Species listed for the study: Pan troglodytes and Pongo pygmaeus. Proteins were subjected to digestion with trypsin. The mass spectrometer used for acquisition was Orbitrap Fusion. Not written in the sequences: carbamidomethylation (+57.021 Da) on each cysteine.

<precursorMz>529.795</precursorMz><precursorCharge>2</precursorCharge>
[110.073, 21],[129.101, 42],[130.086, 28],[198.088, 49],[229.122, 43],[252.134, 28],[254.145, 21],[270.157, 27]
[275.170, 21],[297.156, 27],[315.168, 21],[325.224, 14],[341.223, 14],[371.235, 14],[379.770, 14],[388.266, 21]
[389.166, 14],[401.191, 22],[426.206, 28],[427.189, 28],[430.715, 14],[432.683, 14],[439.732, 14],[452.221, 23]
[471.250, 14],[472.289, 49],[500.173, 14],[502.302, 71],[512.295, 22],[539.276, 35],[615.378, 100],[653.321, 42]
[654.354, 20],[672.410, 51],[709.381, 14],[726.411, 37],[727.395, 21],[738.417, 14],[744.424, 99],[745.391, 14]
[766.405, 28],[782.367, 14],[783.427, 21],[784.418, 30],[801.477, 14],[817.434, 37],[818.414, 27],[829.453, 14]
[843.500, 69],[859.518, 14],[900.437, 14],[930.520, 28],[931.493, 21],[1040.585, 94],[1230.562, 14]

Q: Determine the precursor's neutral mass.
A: Using (m/z − 1.00728) × 2, the mass is 1057.575 Da.

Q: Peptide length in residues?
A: The peptide is 9 residues long.

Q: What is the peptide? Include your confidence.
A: QSVEINLQK [99%]

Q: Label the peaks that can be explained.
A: y2+ at 275.170; y4+ at 502.302; y5+ at 615.378; y6+ at 744.424; y7+ at 843.500; y8+ at 930.520; b3+ at 315.168; b7+ at 784.418; y1-H2O+ at 129.101; y1-NH3+ at 130.086; y3-NH3+ at 371.235; y6-H2O+ at 726.411; y6-NH3+ at 727.395; b2-H2O+ at 198.088; b3-H2O+ at 297.156; b4-H2O+ at 426.206; b4-NH3+ at 427.189; b5-H2O+ at 539.276; b6-H2O+ at 653.321; b7-H2O+ at 766.405

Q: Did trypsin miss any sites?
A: The peptide contains none.

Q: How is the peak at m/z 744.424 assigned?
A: m/z 744.424: y6+, the last 6 residues (EINLQK), charge 1+.